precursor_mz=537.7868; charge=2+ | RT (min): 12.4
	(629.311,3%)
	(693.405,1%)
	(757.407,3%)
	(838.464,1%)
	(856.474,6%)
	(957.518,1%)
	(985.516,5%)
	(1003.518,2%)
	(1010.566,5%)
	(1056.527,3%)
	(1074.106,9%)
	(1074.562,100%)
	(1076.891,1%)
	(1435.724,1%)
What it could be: {"REM[+15.9949]PVKVEA": 0.90}
PTMs: oxidation on M3; Precursor mass error: +4.8 ppm; Explained intensity: 85%; Cleavages seen: 4 of 8; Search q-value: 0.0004; Order not shown by the fragments: R1-V5
Labelled peaks:
629.311  b_5+
693.405  b_6-CH4SO+
757.407  b_6+
838.464  b_7-H2O+
856.474  b_7+
957.518  a_8+
985.516  b_8+
1074.562  parent+

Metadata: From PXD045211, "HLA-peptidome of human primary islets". This sample is of Homo sapiens origin. Sample details: material: pancreatic islets; clinical group: non-diabetic donor; treatment: none (untreated); extract: HLA class I-bound peptides (W6/32 immunoprecipitation). No enzymatic digestion preceded the measurement of these peptides. The experiment used timsTOF SCP as its mass spectrometer.